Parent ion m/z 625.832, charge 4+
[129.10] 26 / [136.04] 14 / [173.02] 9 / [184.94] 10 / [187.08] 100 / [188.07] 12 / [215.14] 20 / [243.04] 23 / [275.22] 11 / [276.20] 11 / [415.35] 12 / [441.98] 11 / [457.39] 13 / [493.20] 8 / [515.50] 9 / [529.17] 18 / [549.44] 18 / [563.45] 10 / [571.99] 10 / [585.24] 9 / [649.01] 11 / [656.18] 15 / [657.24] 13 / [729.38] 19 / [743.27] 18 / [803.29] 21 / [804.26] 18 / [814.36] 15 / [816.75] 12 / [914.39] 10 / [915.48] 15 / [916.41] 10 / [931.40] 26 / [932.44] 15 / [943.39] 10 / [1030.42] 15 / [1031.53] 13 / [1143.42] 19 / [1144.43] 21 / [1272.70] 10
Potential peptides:
  TIERQDAETALELVQFAYFKK 99%
Molecular formula: C114H178N28O35
Monoisotopic mass: 2499.3009 Da
Explained intensity: 54%
Backbone bonds with an ion: 12 of 20
Organism: Xenopus laevis
Precursor neutral mass: 2499.299 Da
Order not fixed by the main ion series: T1-I2, E3-D6, A10-L11, E12-L13, Y18-F19
Peak assignments: 275.22 y2; 585.24 y4; 656.18 y5; 803.29 y6; 931.40 y7; 1030.42 y8; 1272.70 y10; 729.38 y12++; 215.14 b2; 743.27 b6; 814.36 b7; 943.39 b8; 549.44 b10-H2O++; 187.08 a2; 1143.42 y9 or y19++; 136.04 imm Y; 932.44 y7 13C

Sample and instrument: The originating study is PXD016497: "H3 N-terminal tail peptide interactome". In terms of species, the sample is from Xenopus laevis. Sample conditions: material: egg extract; extract: biotinylated H3.3 N-terminal tail peptide pull-down, streptavidin beads. Proteins were digested with trypsin. Fragmentation was carried out by HCD, with Orbitrap Fusion as the instrument. The fragment scans are low resolution (about ±0.5 m/z).